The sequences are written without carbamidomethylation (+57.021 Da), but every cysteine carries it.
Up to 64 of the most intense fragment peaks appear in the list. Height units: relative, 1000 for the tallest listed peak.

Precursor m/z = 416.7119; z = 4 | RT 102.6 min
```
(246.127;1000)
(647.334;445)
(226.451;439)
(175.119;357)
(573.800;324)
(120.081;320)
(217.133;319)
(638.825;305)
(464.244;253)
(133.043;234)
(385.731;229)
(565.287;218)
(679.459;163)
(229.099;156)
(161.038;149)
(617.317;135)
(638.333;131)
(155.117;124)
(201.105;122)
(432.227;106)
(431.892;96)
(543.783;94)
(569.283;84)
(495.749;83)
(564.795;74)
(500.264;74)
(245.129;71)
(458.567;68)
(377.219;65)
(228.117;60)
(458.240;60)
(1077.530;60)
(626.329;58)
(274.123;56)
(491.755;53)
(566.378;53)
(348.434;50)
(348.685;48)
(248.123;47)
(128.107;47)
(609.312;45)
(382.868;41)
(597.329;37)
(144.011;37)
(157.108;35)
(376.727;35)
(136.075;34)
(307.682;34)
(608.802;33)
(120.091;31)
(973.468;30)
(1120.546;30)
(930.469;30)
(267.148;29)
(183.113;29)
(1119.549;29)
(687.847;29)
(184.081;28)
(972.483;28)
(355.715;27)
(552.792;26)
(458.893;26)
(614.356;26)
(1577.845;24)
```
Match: CLPFFNDRPWRR, 99%
Elemental formula: C76H110N24O17S | Intensity explained: 66% | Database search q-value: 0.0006 | From protein: Laminin subunit gamma-1 (LAMC1, P11047) | Species: Homo sapiens | Precursor neutral mass: 1662.818 Da
Annotation: 246.13 a2; 647.33 y9^2; 175.12 y1; 573.80 y8^2; 120.08 immonium F; 217.13 int. PF-CO; 638.83 y9-NH3^2; 464.24 y10^3; 133.04 a1; 385.73 y5^2; 565.29 y8-NH3^2; 638.33 y9-H2O^2; 432.23 y9^3 iso1; 431.89 y9^3; 564.80 y8-H2O^2; 500.26 y7^2; 245.13 int. PF; 377.22 y5-NH3^2; 274.12 b2; 491.76 y7-NH3^2; 348.43 y10^4; 348.69 y10^4 iso1; 382.87 y8^3; 597.33 y4-NH3; 157.11 y1-H2O; 307.68 y4^2; 614.36 y4

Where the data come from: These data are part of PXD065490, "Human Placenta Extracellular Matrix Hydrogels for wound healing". This one is from Homo sapiens. Experimental condition: material: decellularized placental extracellular matrix. The digestion used trypsin. Run on Orbitrap Exploris 480.